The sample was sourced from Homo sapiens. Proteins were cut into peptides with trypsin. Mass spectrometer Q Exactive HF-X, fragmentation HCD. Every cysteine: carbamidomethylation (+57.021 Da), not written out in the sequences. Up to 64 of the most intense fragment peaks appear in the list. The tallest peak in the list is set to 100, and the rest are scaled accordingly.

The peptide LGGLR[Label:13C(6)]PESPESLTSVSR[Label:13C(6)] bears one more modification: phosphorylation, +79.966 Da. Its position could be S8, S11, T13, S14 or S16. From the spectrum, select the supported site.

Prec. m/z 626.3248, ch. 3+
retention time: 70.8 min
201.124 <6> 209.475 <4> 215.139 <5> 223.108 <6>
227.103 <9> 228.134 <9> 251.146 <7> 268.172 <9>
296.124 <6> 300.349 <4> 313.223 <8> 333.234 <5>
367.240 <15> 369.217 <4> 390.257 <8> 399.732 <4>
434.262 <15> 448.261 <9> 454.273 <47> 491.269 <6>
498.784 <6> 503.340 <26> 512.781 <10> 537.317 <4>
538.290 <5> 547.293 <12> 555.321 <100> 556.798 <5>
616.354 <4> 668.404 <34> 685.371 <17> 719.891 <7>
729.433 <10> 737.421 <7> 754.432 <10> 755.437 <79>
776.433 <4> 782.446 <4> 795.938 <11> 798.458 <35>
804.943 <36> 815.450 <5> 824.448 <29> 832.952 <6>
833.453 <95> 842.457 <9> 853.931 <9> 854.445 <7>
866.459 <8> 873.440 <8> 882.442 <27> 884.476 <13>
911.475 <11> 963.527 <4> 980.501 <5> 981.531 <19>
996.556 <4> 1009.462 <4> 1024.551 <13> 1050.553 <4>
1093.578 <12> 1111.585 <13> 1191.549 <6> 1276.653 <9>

The peptide is LGGLR[Label:13C(6)]PES[Phospho]PESLTSVSR[Label:13C(6)]; the site is S8. A modification at S8 accounts for y7 at 755.437, y8 at 884.476 and y9 at 981.531, whereas one at S11 does not. y5 at 555.321, y6 at 668.404 and y7 at 755.437 can be explained by S8 but not by T13. The fragment evidence, y4 at 454.273, y5 at 555.321 and y7 at 755.437, agrees with S8 but not with S14.

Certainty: firm, 99%
Marked peaks:
y2 268.172
y3 367.240
y4 454.273
y5 555.321
y6 668.404
y7 755.437
y8 884.476
y9 981.531
y9^2 491.269
y15^2 853.931
y16^2 882.442
b3 228.134
b5 503.340
b7 729.433
y2-NH3 251.146
y5-NH3 538.290
y7-H2O 737.421
y7-H2O^2 369.217
y9-H2O 963.527
y10-H3PO4 1050.553
y12-H3PO4 1276.653
y13-H3PO4^2 719.891
y14-H3PO4^2 776.433
y15-H3PO4^2 804.943
y16-H3PO4^2 833.453
y16-H2O^2 873.440
b8-H3PO4 798.458
b8-H3PO4^2 399.732
b9-H3PO4^2 448.261
b10-H3PO4 1024.551
b10-H3PO4^2 512.781
b11-H3PO4 1111.585
b11-H2O 1191.549
internal-SL 201.124
internal-LT 215.139
internal-PE 227.103
internal-GLR[Label:13C(6)] 333.234
internal-GGLR[Label:13C(6)] 390.257